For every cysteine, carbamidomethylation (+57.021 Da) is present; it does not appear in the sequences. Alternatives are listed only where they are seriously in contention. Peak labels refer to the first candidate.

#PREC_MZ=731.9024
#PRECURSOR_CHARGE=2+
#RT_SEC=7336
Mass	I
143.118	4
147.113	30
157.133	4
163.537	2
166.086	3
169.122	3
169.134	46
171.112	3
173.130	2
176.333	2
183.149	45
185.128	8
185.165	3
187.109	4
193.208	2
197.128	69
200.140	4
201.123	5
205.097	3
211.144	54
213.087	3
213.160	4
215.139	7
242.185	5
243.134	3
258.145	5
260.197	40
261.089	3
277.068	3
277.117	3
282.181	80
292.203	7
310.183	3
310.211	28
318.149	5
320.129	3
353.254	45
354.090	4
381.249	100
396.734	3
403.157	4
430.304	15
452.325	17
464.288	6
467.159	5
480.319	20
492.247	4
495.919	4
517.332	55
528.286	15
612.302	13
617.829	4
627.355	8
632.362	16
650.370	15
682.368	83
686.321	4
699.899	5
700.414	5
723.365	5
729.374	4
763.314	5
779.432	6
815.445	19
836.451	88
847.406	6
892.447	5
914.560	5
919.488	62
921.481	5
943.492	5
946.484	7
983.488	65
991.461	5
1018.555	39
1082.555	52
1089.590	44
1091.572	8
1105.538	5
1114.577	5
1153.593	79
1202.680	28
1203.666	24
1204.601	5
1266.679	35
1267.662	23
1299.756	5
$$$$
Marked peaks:
b4	381.249
y8	836.451
y13²⁺	682.368
int(PLA)	282.181
y11	1153.593
b2	197.128
y9	983.488
y9-CH4SO	919.488
y5	517.332
int(PL)	211.144
y10	1082.555
a2	169.134
int(PL-CO)	183.149
a4	353.254
y11-CH4SO	1089.590
y2	260.197
y10-CH4SO	1018.555
y12	1266.679
y1	147.113
y12-CH4SO	1202.680
b3	310.211
b5	480.319
a5	452.325
y6	632.362
y4	430.304
y13-CH4SO²⁺	650.370
int(PLAVM[Oxidation])	528.286
b6	627.355
int(LA)	185.128
b3-H2O	292.203
y7	779.432
int(SGI)	258.145
parent-CH4SO²⁺	699.899
int(AVM[Oxidation])	318.149
int(M[Oxidation]GFD)	467.159
y2-H2O	242.185
int(AV-CO)	143.118
y9²⁺	492.247
int(LA-CO)	157.133
int(AV)	171.112
int(GF)	205.097
Candidate: VPLAVM[Oxidation]GFDSGILK
Assignment confidence: very high, 99%
Formula: C67H111N15O19S
Monoisotopic mass: 1461.7901 Da
Precursor error: +0.1 ppm
Explained intensity: 84%
Cleavages seen: 12 of 13
Protein's organism: Bdellovibrio bacteriovorus
Measured neutral mass: 1461.790 Da

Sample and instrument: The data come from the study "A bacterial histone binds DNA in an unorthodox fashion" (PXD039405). Recorded for this sample: organism: Bdellovibrio bacteriovorus; material: cells; extract: whole cell extract; method: Q Exactive, HCD, 120 min gradient. The proteins underwent trypsin digestion. Fragmentation was carried out by HCD.